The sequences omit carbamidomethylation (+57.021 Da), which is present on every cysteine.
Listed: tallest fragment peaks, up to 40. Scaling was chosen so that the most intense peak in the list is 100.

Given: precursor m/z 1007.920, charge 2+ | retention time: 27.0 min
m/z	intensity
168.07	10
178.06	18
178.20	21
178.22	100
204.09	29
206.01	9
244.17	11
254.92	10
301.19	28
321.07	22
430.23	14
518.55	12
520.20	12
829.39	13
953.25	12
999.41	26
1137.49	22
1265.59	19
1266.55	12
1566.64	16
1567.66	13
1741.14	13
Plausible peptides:
  CCKADDKEACFAEEGPK | 90%
Modified residues: only the fixed ones
Matched intensity: 35%
Backbone bonds with an ion: 7 of 16
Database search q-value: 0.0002
Measured neutral mass: 2013.825 Da
Order not shown by the fragments: K3-A4, E8-E13, P16-K17
Assigned peaks: y2+ = 244.17, y3+ = 301.19, b2+ = 321.07, y4+ = 430.23, b4+ = 520.20, prec-NH3++ = 999.41, y10+ = 1137.49, y11+ = 1265.59

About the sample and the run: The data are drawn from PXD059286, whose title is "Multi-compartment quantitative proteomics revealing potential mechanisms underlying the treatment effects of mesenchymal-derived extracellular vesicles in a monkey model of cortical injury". Sample origin: Macaca mulatta. Sample conditions: material: depleted plasma; health: cortical injury of primary motor cortex; time: 14 days after injury (before second infusion). Protein digestion was performed with trypsin. Spectra were recorded on Orbitrap Fusion Lumos using HCD fragmentation.